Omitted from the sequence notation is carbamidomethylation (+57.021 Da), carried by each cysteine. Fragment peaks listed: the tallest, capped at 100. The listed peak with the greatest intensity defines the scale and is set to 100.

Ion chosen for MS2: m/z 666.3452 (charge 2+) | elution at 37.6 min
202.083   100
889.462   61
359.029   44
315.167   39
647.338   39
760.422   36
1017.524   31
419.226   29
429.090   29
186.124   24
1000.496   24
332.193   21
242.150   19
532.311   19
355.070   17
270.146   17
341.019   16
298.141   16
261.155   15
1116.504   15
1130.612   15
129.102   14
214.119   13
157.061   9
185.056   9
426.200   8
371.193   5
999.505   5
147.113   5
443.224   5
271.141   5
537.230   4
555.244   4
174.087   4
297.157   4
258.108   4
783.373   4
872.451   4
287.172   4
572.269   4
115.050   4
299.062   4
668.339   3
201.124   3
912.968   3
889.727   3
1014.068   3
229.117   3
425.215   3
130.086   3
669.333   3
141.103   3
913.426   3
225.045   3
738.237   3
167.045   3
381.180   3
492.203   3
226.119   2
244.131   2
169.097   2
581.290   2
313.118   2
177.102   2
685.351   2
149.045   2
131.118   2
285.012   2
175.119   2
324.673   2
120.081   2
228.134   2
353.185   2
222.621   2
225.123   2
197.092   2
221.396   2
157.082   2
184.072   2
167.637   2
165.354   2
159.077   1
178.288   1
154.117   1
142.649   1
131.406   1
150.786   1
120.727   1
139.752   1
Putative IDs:
1) SNLQELDLSANK [almost certain, 99%]
Formula: C55H94N16O22 | Mass error: +2.2 ppm | Share of listed intensity explained: 66% | Protein's organism: Homo sapiens | Neutral mass: 1330.676 Da | Order not shown by the fragments: S1-N2
Peaks accounted for: {"y1": 147.113, "y2": 261.155, "y3": 332.193, "y4": 419.226, "y5": 532.311, "y6": 647.338, "y7": 760.422, "y8": 889.462, "y9": 1017.524, "y10": 1130.612, "b2": 202.083, "b3": 315.167, "b4": 443.224, "b5": 572.269, "b6": 685.351, "b9": 1000.496, "y1-18": 129.102, "y1-17": 130.086, "y2-17": 244.131, "y9-18": 999.505, "b2-18": 184.072, "b2-17": 185.056, "b3-18": 297.157, "b3-17": 298.141, "b4-18": 425.215, "b4-17": 426.200, "b5-17": 555.244, "a2": 174.087, "a3": 287.172, "SA internal": 159.077, "LS internal": 201.124, "NL internal": 228.134, "LD internal": 229.117, "LQ internal": 242.150, "QE internal": 258.108, "LQE-18 internal": 353.185, "LQE internal": 371.193}

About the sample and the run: The sample under study is from Homo sapiens. Ion dissociation was performed by HCD.